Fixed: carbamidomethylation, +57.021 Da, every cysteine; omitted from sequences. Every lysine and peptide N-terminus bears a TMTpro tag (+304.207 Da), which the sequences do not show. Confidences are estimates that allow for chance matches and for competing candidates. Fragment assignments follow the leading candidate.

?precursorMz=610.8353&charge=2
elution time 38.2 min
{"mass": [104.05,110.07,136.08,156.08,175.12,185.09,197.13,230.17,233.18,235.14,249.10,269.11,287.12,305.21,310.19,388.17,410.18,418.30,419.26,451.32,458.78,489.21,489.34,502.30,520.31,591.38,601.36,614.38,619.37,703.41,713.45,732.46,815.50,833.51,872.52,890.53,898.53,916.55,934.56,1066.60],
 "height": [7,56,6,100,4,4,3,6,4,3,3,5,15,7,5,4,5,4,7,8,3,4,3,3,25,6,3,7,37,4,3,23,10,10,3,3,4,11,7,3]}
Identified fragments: 104.05 [immonium M]; 110.07 [immonium H]; 156.08 [y1]; 269.11 [y2-H2O]; 287.12 [y2]; 305.21 [tag ion]; 388.17 [y3]; 419.26 [b1]; 489.21 [y4]; 502.30 [b2-H2O]; 520.31 [b2]; 591.38 [a3]; 601.36 [b3-H2O]; 619.37 [b3]; 732.46 [b4]; 815.50 [b5-H2O]; 833.51 [b5]; 916.55 [b6-H2O]; 934.56 [b6]
Possible identities: {"NTVLTTMH": "near certain"}
Formula: C46[13C]7H90N12[15N]2O16S
Calculated monoisotopic mass: 1219.6555 Da
Share of listed intensity explained: 79%
From protein: Dedicator of cytokinesis protein 8 (DOCK8, Q8NF50)
Position in protein: 1916-1923
Taxon: Homo sapiens
Stretches of unproven order: none

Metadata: The sample was sourced from Homo sapiens. Recorded for this sample: material: cells; health: childhood B cell precursor acute lymphoblastic leukemia; extract: soluble protein after heat treatment; fraction: 55. The proteins had been digested by trypsin. MS2 spectra: HCD, acquired on Q Exactive HF.